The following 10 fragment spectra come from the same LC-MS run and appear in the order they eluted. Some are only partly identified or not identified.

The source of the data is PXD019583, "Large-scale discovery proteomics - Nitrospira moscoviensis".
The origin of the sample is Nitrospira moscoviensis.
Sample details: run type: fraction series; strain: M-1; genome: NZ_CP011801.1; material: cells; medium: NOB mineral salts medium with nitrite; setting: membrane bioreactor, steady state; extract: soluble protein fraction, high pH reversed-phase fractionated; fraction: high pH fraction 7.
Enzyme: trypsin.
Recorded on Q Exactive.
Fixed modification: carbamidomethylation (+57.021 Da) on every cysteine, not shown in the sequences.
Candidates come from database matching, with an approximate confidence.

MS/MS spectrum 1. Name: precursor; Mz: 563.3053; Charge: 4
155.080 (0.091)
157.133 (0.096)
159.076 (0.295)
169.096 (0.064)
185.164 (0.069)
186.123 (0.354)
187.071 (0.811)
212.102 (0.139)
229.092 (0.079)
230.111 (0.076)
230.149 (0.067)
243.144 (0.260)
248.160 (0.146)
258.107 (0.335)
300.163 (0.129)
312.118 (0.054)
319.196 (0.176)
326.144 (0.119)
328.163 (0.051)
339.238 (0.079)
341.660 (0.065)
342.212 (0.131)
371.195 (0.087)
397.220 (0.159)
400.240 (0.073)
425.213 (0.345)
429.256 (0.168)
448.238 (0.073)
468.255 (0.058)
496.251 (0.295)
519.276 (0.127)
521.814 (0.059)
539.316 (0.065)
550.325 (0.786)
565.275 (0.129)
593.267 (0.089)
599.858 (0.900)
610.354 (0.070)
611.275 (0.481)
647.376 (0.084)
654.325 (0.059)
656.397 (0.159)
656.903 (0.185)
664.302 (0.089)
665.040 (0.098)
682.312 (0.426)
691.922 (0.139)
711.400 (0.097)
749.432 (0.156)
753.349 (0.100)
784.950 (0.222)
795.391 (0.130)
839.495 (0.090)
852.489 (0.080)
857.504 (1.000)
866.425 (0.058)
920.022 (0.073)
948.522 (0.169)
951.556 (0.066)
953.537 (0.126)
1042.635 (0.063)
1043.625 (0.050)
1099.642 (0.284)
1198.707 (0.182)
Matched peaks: no ion series assigned
Plausible peptides: not identified
Neutral mass: 2249.192 Da

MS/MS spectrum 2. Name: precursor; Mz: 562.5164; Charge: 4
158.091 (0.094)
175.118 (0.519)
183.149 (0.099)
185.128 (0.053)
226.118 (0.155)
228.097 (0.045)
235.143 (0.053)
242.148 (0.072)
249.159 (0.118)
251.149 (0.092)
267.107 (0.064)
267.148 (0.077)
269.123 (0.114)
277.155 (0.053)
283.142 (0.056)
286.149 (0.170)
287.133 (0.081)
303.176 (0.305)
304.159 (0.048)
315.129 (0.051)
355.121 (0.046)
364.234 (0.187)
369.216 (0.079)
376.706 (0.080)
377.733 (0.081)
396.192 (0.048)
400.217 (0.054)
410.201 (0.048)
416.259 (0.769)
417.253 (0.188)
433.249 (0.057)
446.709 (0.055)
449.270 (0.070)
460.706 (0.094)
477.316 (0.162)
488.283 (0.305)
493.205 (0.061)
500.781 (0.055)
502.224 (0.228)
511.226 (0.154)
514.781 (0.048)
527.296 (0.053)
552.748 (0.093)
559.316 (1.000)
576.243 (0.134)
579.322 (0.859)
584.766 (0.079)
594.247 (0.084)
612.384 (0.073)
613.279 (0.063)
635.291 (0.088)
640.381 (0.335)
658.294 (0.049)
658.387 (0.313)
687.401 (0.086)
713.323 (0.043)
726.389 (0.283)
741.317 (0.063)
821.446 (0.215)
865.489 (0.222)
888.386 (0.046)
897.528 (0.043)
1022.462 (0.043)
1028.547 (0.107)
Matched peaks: no ion series assigned
Plausible peptides: unassigned
Neutral mass: 2246.036 Da

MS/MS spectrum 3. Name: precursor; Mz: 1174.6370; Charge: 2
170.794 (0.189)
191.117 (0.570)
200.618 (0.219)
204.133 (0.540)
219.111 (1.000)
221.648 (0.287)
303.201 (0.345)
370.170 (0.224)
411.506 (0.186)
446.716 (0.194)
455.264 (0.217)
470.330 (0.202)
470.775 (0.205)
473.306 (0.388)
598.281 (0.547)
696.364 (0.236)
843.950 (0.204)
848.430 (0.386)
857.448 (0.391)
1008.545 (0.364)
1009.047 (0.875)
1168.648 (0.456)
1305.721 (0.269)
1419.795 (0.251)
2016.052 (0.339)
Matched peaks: 204.133 y2+, 303.201 y3+, 473.306 y5+, 1305.721 y12+, 1008.545 y19++, 219.111 b2+, 191.117 a2+, 370.170 int PGSQ, 598.281 int PGSQID, 696.364 int PVRDLD, 1009.047 y19++ iso1
Plausible peptides:
1. AFLPGSQIDLHPVRDLDGLVGK picked at isotope +1, probability 90%
Matched intensity: 59%
Neutral mass: 2347.259 Da (M+1 peak)
Residues whose order the peaks leave open: A1-F2, P4-L10, H11-D17, G18-L19, G21-K22

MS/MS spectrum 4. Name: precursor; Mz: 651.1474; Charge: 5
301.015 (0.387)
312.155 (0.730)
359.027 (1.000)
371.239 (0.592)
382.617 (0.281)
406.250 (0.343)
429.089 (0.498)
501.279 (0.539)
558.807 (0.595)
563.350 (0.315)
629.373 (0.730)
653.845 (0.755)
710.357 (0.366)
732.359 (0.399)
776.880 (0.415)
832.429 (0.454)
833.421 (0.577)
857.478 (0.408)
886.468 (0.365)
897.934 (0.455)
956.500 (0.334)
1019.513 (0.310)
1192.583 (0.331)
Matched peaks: 501.279 y4+, 629.373 y5+, 857.478 y7+, 653.845 y11++, 832.429 y14++, 897.934 y15++, 312.155 int PDV
Plausible peptides:
1. VALAHLLLSNPDVLMLDEPTNHLDKPTQR picked at isotope +1, probability 55%
2. VALAHLLLSN(deam)PDVLMLDEPTNHLDKPTQR, probability 5%
Neutral mass: 3250.701 Da (M+1 peak)

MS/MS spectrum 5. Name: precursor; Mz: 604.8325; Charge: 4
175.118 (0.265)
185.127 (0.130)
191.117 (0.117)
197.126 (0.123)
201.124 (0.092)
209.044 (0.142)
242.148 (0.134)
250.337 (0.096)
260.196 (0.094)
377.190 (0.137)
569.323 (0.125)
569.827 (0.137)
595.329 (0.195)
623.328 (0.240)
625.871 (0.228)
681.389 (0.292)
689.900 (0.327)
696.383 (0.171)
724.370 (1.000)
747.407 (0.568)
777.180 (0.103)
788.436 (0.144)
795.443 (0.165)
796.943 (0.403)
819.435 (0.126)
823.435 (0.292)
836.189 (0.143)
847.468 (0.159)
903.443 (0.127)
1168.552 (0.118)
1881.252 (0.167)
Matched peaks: 175.118 y1+, 696.383 y5+, 569.323 y9++, 625.871 y10++, 689.900 y11++, 747.407 y12++, 796.943 y13++, 595.329 b7+, 724.370 b8+, 823.435 b9+, 681.389 y11-NH3++, 788.436 y13-NH3++, 795.443 a9+, 242.148 int QL, 569.827 y9++ iso1
Plausible peptides:
1. AARPAGAEVVDQLNTLIHDIRR picked at isotope +1, probability 90%
Matched intensity: 68%
Neutral mass: 2415.301 Da (M+1 peak)
Residues whose order the peaks leave open: A1-A7, N14-I17, H18-R21

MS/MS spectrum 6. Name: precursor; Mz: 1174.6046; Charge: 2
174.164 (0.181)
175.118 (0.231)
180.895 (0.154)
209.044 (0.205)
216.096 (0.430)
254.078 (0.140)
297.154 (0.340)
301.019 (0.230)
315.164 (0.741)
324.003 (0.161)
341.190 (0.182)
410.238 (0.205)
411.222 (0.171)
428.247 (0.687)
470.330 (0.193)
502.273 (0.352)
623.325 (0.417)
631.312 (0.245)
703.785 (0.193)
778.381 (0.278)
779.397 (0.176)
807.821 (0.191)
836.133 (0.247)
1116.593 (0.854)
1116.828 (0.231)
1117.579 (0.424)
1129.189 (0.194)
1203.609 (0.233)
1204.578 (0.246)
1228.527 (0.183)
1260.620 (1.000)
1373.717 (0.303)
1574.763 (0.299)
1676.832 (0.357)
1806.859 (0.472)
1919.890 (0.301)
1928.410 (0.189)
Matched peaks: 175.118 y1+, 502.273 y4+, 631.312 y5+, 778.381 y6+, 1116.593 y9+, 1203.609 y10+, 1260.620 y11+, 1373.717 y12+, 1574.763 y14+, 1806.859 y16+, 216.096 b2+, 315.164 b3+, 428.247 b4+, 779.397 y14-NH3++, 297.154 b3-H2O+, 410.238 b4-H2O+, 411.222 b4-NH3+
Plausible peptides:
1. NTVLIMTSNIGSPQIFEAQQR picked at isotope +1, probability 99%
Matched intensity: 60%
Neutral mass: 2347.195 Da (M+1 peak)
Residues whose order the peaks leave open: N1-T2, M6-T7, S8-N9, P13-I15, A18-Q20

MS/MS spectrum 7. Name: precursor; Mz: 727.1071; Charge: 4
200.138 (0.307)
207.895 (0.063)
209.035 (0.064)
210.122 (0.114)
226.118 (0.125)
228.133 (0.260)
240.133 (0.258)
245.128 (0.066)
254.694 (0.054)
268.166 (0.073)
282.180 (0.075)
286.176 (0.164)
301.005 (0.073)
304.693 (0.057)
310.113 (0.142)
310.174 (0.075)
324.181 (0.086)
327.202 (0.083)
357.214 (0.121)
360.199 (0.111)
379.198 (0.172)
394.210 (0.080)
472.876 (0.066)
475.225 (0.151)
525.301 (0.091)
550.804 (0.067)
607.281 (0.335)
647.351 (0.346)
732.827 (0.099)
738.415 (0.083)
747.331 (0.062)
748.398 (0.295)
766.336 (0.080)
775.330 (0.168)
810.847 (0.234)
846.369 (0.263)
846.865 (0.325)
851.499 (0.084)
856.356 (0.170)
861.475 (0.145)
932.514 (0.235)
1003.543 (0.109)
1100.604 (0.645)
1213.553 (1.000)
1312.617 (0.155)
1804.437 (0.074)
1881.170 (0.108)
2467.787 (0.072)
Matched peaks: 647.351 y5+, 324.181 y5++, 748.398 y6+, 861.475 y7+, 932.514 y8+, 1003.543 y9+, 1100.604 y10+, 550.804 y10++, 310.113 b3+, 775.330 b16++, 810.847 b17++, 846.369 b18++, 766.336 b16-H2O++, 240.133 int PAA, 268.166 int AIT-H2O, 282.180 int AIP, 286.176 int AIT, 357.214 int AAIT, 846.865 b18++ iso1
Plausible peptides:
1. N(deam)GHGGGTAQHPGFSWGAAIPAAITPEFVR picked at isotope +1, probability 90%
Matched intensity: 47%
Neutral mass: 2904.399 Da (M+1 peak)
Residues whose order the peaks leave open: N1-H3, G4-G16, P25-R29

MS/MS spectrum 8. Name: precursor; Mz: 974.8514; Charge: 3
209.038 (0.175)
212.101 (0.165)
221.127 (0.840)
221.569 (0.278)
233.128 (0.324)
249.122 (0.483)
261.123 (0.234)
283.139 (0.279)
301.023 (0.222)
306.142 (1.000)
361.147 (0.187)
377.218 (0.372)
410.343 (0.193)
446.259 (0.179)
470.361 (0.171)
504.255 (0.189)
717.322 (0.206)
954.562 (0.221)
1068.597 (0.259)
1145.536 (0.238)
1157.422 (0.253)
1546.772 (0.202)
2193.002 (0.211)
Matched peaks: 446.259 y4+, 954.562 y9+, 1068.597 y10+, 249.122 b2+, 306.142 b3+, 1546.772 b14+, 221.127 a2+, 212.101 int NP
Plausible peptides:
1. TFGVQATEIKVEWGHAVNPQLVADALK picked at isotope +1, probability 60%
Neutral mass: 2921.532 Da (M+1 peak)

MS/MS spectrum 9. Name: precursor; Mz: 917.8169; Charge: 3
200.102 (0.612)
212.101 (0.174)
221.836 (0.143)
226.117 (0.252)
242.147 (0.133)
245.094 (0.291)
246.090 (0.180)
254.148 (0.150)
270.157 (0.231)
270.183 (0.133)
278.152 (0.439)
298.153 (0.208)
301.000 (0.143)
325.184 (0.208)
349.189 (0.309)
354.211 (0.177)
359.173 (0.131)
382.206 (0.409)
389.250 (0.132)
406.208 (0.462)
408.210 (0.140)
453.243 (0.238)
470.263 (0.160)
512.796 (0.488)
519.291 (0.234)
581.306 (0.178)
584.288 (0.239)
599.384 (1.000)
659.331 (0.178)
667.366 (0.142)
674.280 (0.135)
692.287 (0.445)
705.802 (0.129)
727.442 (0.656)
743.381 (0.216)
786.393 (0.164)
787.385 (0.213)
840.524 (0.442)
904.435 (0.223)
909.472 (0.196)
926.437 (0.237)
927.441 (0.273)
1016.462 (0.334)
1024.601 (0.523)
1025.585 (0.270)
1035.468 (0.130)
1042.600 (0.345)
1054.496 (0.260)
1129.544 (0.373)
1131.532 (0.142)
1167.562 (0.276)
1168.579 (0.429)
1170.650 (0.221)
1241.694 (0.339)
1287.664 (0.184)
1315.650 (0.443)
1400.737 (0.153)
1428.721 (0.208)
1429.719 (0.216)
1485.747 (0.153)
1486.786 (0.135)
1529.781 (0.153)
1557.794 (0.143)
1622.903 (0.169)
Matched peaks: 389.250 y3+, 599.384 y5+, 727.442 y6+, 840.524 y7+, 1042.600 y8+, 1170.650 y9+, 1241.694 y10+, 1622.903 y14+, 692.287 b6+, 1016.462 b10+, 1129.544 b11+, 512.796 y8-H2O++, 226.117 b2-H2O+, 674.280 b6-H2O+, 254.148 int PGV, 325.184 int PGAV, 382.206 int PGVQ, 453.243 int PGVQA
Plausible peptides:
1. DKEGFDPGAVIPGVQAQW(ox)IQPLTIR, probability 40%
Neutral mass: 2750.429 Da

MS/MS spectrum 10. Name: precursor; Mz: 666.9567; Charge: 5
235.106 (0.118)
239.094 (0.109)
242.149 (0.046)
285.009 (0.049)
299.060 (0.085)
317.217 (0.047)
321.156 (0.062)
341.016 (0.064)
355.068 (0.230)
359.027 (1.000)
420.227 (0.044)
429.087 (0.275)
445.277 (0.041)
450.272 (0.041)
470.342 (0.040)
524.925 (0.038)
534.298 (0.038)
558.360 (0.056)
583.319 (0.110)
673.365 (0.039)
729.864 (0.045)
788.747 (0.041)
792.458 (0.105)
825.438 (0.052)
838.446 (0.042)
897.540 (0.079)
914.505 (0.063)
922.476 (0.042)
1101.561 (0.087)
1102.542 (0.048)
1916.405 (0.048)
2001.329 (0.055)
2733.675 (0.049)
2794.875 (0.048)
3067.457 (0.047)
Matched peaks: 317.217 y3+, 445.277 y4+, 558.360 y5+, 792.458 y7+, 583.319 b5+, 825.438 b7+, 1101.561 b9+, 729.864 b13++
Plausible peptides:
1. RPSIELEEFKGGDEEPLKLQLESFLQAVK picked at isotope +1, probability 90%
Matched intensity: 16%
Neutral mass: 3329.747 Da (M+1 peak)
Residues whose order the peaks leave open: R1-E5, L6-E7, E8-F9, K10-D13, E14-E22, S23-F24, A27-K29